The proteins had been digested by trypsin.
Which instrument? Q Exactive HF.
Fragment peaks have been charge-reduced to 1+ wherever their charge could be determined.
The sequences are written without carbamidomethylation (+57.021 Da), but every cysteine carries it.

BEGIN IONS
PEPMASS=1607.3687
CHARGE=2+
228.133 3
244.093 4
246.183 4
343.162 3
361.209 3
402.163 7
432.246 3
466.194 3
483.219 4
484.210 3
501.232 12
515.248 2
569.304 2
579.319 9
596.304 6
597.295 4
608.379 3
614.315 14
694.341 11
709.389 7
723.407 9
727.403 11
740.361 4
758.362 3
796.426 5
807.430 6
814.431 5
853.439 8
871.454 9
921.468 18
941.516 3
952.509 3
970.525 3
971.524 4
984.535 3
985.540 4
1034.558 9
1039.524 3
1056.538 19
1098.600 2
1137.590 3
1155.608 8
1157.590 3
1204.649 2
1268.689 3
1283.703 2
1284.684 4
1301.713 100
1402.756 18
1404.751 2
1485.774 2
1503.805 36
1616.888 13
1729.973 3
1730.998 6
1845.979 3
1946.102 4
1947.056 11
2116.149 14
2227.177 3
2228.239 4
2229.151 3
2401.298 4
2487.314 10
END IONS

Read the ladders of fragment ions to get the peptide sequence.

The 2+ precursor ion, m/z 1607.3687, has neutral mass 3212.723 Da.

y ladder, starting at 19.018 for water plus a proton, read from the C-terminus:
y2 246.183: +227.165 = possibly K + V
y3 361.209: +115.026 = D
y4 432.246: +71.037 = A
y5 579.319: +147.073 = F
y6 694.341: +115.022 = D
y7 807.430: +113.089 = L/I
y8 921.468: +114.038 = N
y9 1034.558: +113.090 = L/I
y11 1204.649: +170.091 = possibly A + V, or G + L/I
y12 1301.713: +97.064 = P
y13 1402.756: +101.043 = T
y14 1503.805: +101.049 = T
y15 1616.888: +113.083 = L/I
y16 1729.973: +113.085 = L/I
y ion 2116.149: +386.176 = a stretch of undetermined residues
y ion 2487.314: +371.165 = a stretch of undetermined residues
Remainder from the last y ion to MH+: 726.42 = a stretch of undetermined residues

Starting from a proton (1.007), the b series reads from the N-terminus:
b ion 402.163: +401.156 = a stretch of undetermined residues
b ion 501.232: +99.069 = V
b ion 614.315: +113.083 = L/I
b ion 727.403: +113.088 = L/I
b ion 814.431: +87.028 = S
b ion 871.454: +57.023 = G
b ion 970.525: +99.071 = V
b ion 1098.600: +128.075 = Q
b ion 1155.608: +57.008 = G
b ion 1268.689: +113.081 = L/I

b 1268.689 plus y 1729.973 differs from the neutral mass plus two protons by 216.08 = possibly D + T, or E + S

What the steps support is [gap 401.156]VLLSGVQGL[gap 216.08]LLTTP[gap 170.091]LNLDFAD[gap 227.165]; they leave the rest open. Leu and Ile weigh the same, so both are written L.

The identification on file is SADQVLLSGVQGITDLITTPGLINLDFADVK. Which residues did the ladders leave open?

- SADQ: calculated 401.155, observed 401.156
- TD: calculated 216.075, observed 216.08
- GL: calculated 170.106, observed 170.091
- VK: calculated 227.163, observed 227.165
The peptide's calculated mass is 3212.718 Da.

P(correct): 99%
Ion assignments:
- 228.133: int QV
- 244.093: int DQ
- 246.183: y2
- 343.162: int DQV
- 361.209: y3
- 402.163: b4
- 432.246: y4
- 483.219: b5-H2O
- 484.210: b5-NH3
- 501.232: b5
- 579.319: y5
- 596.304: b6-H2O
- 597.295: b6-NH3
- 608.379: int PGLINL
- 614.315: b6
- 694.341: y6
- 709.389: b7-H2O
- 727.403: b7
- 796.426: b8-H2O
- 807.430: y7
- 814.431: b8
- 853.439: b9-H2O
- 871.454: b9
- 921.468: y8
- 952.509: b10-H2O
- 970.525: b10
- 1034.558: y9
- 1098.600: b11
- 1137.590: b12-H2O
- 1155.608: b12
- 1204.649: y11
- 1268.689: b13
- 1283.703: y12-H2O
- 1284.684: y12-NH3
- 1301.713: y12
- 1402.756: y13
- 1485.774: y14-H2O
- 1503.805: y14
- 1616.888: y15
- 1729.973: y16
- 2116.149: y20
- 2227.177: y21-NH3
- 2487.314: y24